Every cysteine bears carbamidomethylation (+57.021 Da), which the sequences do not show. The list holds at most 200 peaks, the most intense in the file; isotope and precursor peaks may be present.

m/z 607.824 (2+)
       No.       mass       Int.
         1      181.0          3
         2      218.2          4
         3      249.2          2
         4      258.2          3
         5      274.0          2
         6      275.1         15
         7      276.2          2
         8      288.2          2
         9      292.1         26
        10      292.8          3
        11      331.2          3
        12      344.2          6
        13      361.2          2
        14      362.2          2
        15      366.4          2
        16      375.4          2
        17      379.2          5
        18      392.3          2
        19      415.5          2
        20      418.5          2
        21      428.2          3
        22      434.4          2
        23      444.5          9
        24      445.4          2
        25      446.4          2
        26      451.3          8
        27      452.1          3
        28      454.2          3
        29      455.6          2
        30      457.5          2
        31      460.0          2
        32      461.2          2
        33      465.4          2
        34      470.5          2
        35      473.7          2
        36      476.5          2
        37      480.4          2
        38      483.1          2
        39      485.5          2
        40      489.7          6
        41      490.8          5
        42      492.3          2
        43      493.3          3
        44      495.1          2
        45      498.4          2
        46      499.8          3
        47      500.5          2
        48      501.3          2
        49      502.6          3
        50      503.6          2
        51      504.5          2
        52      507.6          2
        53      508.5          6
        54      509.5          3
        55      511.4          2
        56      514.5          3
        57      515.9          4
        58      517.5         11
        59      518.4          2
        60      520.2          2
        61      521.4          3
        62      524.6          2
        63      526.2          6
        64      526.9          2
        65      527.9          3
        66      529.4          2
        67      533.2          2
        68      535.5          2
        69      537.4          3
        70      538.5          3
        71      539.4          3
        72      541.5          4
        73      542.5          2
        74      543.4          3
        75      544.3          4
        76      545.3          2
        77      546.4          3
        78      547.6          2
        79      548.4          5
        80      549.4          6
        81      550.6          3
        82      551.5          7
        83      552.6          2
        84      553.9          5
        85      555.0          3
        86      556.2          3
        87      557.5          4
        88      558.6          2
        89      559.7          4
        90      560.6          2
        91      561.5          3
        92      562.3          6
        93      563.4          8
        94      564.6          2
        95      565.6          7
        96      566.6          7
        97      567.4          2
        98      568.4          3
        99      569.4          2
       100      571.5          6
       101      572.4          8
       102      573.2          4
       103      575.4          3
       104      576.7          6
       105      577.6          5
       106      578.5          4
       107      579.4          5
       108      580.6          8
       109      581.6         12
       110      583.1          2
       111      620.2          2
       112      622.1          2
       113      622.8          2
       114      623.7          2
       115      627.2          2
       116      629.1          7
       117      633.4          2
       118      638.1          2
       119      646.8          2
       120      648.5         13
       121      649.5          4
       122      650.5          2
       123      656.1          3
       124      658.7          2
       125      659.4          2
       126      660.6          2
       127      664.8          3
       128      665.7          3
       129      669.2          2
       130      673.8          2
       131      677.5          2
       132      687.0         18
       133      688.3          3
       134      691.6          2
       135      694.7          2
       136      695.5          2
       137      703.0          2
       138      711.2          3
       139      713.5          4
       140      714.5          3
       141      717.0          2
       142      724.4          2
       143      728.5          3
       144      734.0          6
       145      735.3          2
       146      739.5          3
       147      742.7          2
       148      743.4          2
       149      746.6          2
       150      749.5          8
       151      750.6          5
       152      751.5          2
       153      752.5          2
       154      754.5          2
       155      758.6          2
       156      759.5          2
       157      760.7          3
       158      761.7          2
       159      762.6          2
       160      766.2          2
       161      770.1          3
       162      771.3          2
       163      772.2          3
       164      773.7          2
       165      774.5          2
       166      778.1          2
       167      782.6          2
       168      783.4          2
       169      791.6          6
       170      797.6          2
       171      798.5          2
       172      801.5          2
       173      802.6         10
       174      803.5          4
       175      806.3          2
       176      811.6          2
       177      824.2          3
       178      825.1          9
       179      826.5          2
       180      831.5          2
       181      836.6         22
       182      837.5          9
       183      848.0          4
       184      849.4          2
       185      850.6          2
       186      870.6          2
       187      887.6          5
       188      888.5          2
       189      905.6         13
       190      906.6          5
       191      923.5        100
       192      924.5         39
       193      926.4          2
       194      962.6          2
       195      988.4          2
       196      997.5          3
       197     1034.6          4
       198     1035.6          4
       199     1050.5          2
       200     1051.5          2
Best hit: YQSSTGFLIAK
Certainty: 99%
Mods: none; Chemical formula: C56H87N13O17
Fragment matches:
y9	923.5
y9 iso1	924.5
b2	292.1
y8	836.6
b2-NH3	275.1
y6	648.5
y9-H2O	905.6
y10-H2O²⁺	517.5
y8 iso1	837.5
y4	444.5
y7	749.5
b3	379.2
y7 iso1	750.6
y9-H2O iso1	906.6
y10-NH3	1034.6
y6 iso1	649.5
y2	218.2
y3	331.2
b9	997.5
y4 iso1	445.4
b3-NH3	362.2
b3-H2O	361.2

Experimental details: Organism of origin: Trypanosoma cruzi Dm28c. Sample details: strain: Dm28c; treatment: pull-down bait TcSub2. Proteolytic enzyme: trypsin. Spectrometer: LTQ Orbitrap XL ETD. Fragment m/z values are accurate only to about 0.5.